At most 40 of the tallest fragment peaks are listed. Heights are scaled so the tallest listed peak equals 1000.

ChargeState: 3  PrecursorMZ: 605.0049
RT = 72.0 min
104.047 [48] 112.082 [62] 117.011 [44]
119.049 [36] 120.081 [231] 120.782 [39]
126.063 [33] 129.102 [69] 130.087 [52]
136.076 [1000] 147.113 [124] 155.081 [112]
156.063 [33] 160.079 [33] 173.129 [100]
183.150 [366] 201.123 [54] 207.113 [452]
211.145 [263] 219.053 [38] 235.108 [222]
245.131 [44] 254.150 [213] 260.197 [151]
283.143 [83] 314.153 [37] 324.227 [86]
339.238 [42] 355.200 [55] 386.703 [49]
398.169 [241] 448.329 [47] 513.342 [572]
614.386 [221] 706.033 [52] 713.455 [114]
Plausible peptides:
- AYYFPIIMTVTPGVIK (0.90)
Intensity explained: 88%; Bond coverage: 7 of 15; Protein match: LysM domain-containing protein (TPE_0466, S5ZK63); Position in protein: 89-104; Precursor neutral mass: 1811.993 Da; Stretches of unproven order: A1-Y2, F4-T9, P12-V14
Ions assigned: Y immonium 136.076, y(5) 513.342, a(2) 207.113, int. PI-CO 183.150, int. PI 211.145, b(3) 398.169, F immonium 120.081, b(2) 235.108, y(6) 614.386, int. PGV 254.150, y(2) 260.197, y(1) 147.113, y(7) 713.455, int. PG 155.081, int. TV-CO 173.129, int. PII 324.227, y(1)-H2O 129.102, int. VTPG 355.200, int. TV 201.123, y(1)-NH3 130.087, int. FP 245.131

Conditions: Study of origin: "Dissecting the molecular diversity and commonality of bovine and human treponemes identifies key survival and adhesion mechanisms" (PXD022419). Experimental condition: organism: Treponema pedis; material: cell pellet. Protein cleavage by trypsin. Tandem mass spectra were obtained on Q Exactive.